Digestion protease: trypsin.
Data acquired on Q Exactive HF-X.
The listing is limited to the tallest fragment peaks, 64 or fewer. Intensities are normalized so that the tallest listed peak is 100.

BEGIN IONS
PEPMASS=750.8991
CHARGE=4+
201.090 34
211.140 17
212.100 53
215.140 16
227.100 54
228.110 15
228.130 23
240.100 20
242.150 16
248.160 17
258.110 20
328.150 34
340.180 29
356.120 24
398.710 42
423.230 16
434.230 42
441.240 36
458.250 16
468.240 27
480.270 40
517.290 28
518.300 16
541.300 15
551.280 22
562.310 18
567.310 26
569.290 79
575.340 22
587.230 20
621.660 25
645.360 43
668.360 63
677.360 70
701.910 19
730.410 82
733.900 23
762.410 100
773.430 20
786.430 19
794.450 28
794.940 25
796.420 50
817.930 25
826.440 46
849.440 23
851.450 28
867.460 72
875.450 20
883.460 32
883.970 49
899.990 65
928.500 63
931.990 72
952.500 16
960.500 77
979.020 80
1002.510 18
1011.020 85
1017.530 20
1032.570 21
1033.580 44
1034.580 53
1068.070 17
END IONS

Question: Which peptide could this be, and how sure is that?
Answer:
1. TPEIQVQALTGPNQGITEILM[Oxidation]NRPHAR (prob. 98%)

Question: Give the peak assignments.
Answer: {"y13 2+": 762.410, "y18 2+": 1011.020, "y13-CH4SO 2+": 730.410, "y18-CH4SO 2+": 979.020, "b5": 569.290, "y17 2+": 960.500, "b8": 867.460, "y16 2+": 931.990, "y11 2+": 677.360, "y16-CH4SO 2+": 899.990, "b6": 668.360, "y17-CH4SO 2+": 928.500, "b7": 796.420, "y14 2+": 826.440, "y11-CH4SO 2+": 645.360, "y4": 480.270, "b4": 441.240, "b3": 328.150, "y15 2+": 883.460, "int(PEIQV)": 567.310, "y14-NH3 2+": 817.930, "y16 3+": 621.660, "b8-H2O": 849.440, "y12 2+": 733.900, "b5-H2O": 551.280, "y18-NH3 2+": 1002.510, "y9 2+": 562.310, "int(IQ)": 242.150, "b4-H2O": 423.230, "int(LT)": 215.140, "a5": 541.300}

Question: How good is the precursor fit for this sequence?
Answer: The expected m/z is 750.8975, making the error +2.1 ppm.